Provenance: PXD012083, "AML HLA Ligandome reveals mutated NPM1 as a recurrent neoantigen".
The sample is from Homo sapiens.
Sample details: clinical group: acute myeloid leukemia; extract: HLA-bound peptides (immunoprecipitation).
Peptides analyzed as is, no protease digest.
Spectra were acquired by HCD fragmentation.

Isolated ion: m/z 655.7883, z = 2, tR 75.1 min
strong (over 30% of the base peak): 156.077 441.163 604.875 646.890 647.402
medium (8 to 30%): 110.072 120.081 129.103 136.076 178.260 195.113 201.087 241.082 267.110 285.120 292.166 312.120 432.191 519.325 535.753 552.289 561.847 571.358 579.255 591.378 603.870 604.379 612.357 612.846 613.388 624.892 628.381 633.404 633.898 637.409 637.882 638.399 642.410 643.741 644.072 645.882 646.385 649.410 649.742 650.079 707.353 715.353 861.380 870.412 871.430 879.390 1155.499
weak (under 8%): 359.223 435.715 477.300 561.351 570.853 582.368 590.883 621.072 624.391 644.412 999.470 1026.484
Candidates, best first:
#1 [-17.0265]-QEAEYKFFEH (secure, 99%)
Mods: cyclisation to pyroglutamate on the N-terminus; Molecular formula: C62H79N13O19; Calculated mass: 1309.5615 Da; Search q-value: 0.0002; From protein: C-type mannose receptor 2 (MRC2, Q9UBG0); Organism: Homo sapiens; Precursor neutral mass: 1309.562 Da; Order taken from the database: Q1-E2
Peak identities: {"imm. H": 110.072, "imm. F": 120.081, "imm. Y": 136.076, "y1": 156.077, "b2": 241.082, "y2-18": 267.110, "y2": 285.120, "b3": 312.120, "y3": 432.191, "y6^2+": 435.715, "b4": 441.163, "y8^2+": 535.753, "y4": 579.255, "y5": 707.353, "b7-18": 861.380, "y6": 870.412, "b7": 879.390, "y7": 999.470, "b9": 1155.499}